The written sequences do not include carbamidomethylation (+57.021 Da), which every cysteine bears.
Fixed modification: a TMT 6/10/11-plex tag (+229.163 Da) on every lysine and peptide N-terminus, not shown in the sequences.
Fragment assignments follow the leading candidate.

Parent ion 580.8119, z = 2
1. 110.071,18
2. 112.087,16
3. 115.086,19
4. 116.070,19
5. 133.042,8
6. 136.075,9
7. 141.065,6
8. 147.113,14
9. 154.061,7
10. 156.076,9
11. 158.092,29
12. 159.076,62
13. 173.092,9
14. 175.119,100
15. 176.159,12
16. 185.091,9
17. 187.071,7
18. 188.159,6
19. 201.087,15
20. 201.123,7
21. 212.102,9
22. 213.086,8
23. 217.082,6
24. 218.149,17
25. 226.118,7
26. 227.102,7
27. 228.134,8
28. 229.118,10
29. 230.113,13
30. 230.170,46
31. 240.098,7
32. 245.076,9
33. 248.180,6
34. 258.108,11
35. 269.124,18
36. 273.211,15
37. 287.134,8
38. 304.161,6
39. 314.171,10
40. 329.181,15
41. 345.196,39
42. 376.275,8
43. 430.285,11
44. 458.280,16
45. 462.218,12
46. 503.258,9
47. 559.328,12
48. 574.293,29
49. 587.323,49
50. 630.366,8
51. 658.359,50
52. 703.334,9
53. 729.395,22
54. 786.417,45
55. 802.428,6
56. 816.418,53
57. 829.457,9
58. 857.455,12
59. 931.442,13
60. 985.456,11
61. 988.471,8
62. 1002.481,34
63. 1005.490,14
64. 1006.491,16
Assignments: 175.119 is y1, 304.161 is y2, 503.258 is y5, 574.293 is y6, 703.334 is y7, 816.418 is y8, 345.196 is b1, 458.280 is b2, 587.323 is b3, 658.359 is b4, 729.395 is b5, 786.417 is b6, 857.455 is b7, 158.092 is y1-NH3, 287.134 is y2-NH3, 430.285 is a2, 559.328 is a3, 630.366 is a4, 829.457 is a7, 173.092 is internal-EA-CO, 201.087 is internal-EA, 240.098 is internal-GAE-H2O, 258.108 is internal-GAE, 314.171 is internal-LEA, 112.087 is immonium R-NH3, 230.170 is tag ion
Candidate peptides:
  DLEAAGAER, 99%
Formula: C45[13C]4H82N13[15N]O18
Precursor error: +4.9 ppm
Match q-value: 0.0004
Source protein: G protein-regulated inducer of neurite outgrowth 1 (GPRIN1, Q7Z2K8)
Organism: Homo sapiens
Neutral mass: 1159.609 Da

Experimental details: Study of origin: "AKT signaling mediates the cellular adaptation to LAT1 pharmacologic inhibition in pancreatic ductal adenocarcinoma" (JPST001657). Origin (species): Homo sapiens. Proteins were digested with trypsin. MS/MS acquired on Q Exactive.